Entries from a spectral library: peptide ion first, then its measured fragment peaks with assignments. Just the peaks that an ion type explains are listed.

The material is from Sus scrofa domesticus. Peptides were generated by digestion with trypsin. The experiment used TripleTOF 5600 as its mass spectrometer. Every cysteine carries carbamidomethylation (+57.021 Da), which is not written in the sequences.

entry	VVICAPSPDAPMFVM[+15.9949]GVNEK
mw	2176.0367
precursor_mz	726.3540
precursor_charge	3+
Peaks
> 199.145 (22) (b2)
> 284.125 (26) (int PDA)
> 390.198 (36) (y3)
> 397.171 (37) (int PSPD)
> 468.210 (35) (int PSPDA)
> 529.263 (22) (y5-NH3)
> 543.297 (46) (b5)
> 546.291 (48) (y5)
> 629.327 (35) (y6-CH4SO)
> 693.320 (44) (y6)
> 792.390 (76) (y7)
> 875.466 (29) (y8-CH4SO)
> 939.466 (100) (b9)
> 1010.502 (54) (b10)
> 1070.498 (46) (y9)
> 1103.549 (37) (y10-CH4SO)
> 1167.553 (76) (y10)
> 1238.584 (20) (b12)
Certainty: 0.99

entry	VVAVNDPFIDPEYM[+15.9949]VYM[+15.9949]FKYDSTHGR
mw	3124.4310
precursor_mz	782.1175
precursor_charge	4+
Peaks
> 136.076 (42) (immonium Y)
> 171.150 (24) (a2)
> 199.144 (42) (b2)
> 232.137 (24) (y2)
> 270.179 (30) (b3)
> 358.214 (24) (int PFI)
> 473.238 (47) (y8-H2O++)
> 482.227 (30) (y8++)
> 598.320 (36) (b6)
> 672.303 (42) (y6)
> 695.368 (24) (b7)
> 833.878 (42) (y13++)
> 835.376 (83) (y7)
> 915.410 (54) (y14++)
> 963.470 (53) (y8)
> 1028.446 (100) (y16++)
> 1053.969 (30) (y17-CH4SO++)
> 1085.964 (48) (y17++)
> 1149.586 (12) (b11-H2O)
> 1193.566 (18) (y10-CH4SO)
> 1257.585 (36) (y10)
> 2055.888 (24) (y16)
Certainty: 0.99

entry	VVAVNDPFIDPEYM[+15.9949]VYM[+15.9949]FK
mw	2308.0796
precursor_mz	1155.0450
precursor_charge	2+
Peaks
> 136.074 (6) (immonium Y)
> 171.152 (10) (a2)
> 199.144 (47) (b2)
> 245.129 (22) (int PF)
> 270.182 (61) (b3)
> 294.184 (12) (y2)
> 342.130 (15) (int DPE)
> 369.251 (17) (b4)
> 390.165 (15) (int PEY)
> 400.182 (32) (int AVND)
> 473.240 (45) (int DPFI)
> 581.287 (19) (b6-NH3)
> 598.317 (17) (b6)
> 604.282 (25) (y4)
> 636.267 (14) (int PEYM[+15.9949]V)
> 699.337 (8) (int PFIDPE)
> 786.385 (23) (y6-CH4SO)
> 825.421 (8) (b8-NH3)
> 850.385 (12) (y6)
> 955.513 (8) (b9)
> 1013.449 (10) (y7)
> 1142.489 (6) (y8)
> 1175.545 (100) (y9-CH4SO)
> 1239.538 (94) (y9)
> 1354.570 (61) (y10)
> 1467.654 (28) (y11)
> 1711.778 (10) (y13)
Certainty: 0.99